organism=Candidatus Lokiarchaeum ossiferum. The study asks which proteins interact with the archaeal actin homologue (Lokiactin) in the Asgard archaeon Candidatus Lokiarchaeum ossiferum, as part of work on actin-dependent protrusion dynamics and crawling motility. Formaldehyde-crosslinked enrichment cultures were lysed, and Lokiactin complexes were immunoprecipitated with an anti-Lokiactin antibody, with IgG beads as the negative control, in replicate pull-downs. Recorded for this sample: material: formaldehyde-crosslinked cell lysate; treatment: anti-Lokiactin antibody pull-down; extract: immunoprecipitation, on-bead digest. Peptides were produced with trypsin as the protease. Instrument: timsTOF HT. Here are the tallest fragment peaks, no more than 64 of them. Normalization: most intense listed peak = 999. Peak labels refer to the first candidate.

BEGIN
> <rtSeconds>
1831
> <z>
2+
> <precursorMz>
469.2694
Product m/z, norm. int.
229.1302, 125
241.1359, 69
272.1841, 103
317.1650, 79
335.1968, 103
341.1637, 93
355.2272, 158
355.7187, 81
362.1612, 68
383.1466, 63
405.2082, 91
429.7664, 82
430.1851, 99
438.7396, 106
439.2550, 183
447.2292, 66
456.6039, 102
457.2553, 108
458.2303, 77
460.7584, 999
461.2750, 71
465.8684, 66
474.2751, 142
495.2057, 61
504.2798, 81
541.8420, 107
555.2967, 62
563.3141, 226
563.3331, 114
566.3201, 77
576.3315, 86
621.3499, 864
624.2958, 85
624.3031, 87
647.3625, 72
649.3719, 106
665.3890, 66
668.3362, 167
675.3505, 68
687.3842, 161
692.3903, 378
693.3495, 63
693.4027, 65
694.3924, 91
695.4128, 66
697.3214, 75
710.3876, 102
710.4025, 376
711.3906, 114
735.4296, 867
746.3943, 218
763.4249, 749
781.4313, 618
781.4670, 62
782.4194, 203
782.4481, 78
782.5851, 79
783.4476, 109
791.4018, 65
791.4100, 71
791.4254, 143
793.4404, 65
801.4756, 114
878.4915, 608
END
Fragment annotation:
* 563.3331 = y5
* 710.4025 = y6 +F
* 781.4313 = y7 +A
* 474.2751 = b4
* 621.3499 = b5 +F
* 692.3903 = b6 +A
* 763.4249 = b7 +A
* 229.1302 = y2-NH3
* 447.2292 = y4-NH3
* 457.2553 = b4-NH3
* 675.3505 = b6-NH3
* 746.3943 = b7-NH3
* 735.4296 = a7
* 460.7584 = precursor-NH3^2
Call: RAFVFAAR (confidence 99%)
Modifications: none
Molecular formula: C44H68N14O9
Calculated monoisotopic mass: 936.5294 Da
Mass error: -5.5 ppm
Intensity explained: 52%
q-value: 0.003
Protein match: Uncharacterized protein (NEF87_004594, A0ABY6HXQ7)
Location: 179-186
Species: Candidatus Lokiarchaeum
Measured neutral mass: 936.524 Da
Stretches of unproven order: none